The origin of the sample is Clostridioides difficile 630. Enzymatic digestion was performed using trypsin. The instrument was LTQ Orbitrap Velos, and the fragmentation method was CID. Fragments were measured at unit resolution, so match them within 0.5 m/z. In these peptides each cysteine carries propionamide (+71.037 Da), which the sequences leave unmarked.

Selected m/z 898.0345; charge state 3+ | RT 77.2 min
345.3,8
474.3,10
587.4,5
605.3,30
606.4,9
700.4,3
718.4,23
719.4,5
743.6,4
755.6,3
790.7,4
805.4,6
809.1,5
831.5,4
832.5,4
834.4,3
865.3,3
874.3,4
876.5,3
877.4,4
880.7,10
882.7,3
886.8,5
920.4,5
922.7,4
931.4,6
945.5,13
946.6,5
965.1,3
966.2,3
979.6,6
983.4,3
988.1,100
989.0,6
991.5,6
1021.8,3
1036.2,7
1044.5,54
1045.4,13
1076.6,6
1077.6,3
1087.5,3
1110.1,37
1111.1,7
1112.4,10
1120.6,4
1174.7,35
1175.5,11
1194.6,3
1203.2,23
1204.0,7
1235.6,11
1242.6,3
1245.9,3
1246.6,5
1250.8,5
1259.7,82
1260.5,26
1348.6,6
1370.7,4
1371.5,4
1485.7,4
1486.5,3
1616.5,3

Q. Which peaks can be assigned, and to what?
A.
345.3: y3
474.3: y4
587.4: y5-H2O
605.3: y5
606.4: y5 iso1
700.4: y6-H2O
718.4: y6
719.4: y6 iso1
831.5: y7
865.3: b14-H2O++
874.3: b14++
931.4: b15++
945.5: y8
946.6: y8 iso1
983.4: b8
988.1: b16++
1044.5: b17++
1076.6: y9
1077.6: y9 iso1
1110.1: b18++
1112.4: b9
1174.7: b19++
1203.2: b20++
1259.7: b21++
1616.5: b13

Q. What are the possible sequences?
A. YNEEDNM(+15.99)AEEEDMMNLLMEGIR
Match confidence: 0.99

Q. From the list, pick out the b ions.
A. b8, b9, b13, b14, b15, b16, b17, b18, b19, b20 and b21.

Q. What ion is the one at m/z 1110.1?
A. That's b18++ at m/z 1110.1, in other words the first 18 residues (YNEEDNMAEEEDMMNLLM), charge 2+.

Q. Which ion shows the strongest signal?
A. The annotation at m/z 988.1 is b16++, which stands for the first 16 residues (YNEEDNMAEEEDMMNL), charge 2+.

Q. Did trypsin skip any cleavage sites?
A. No.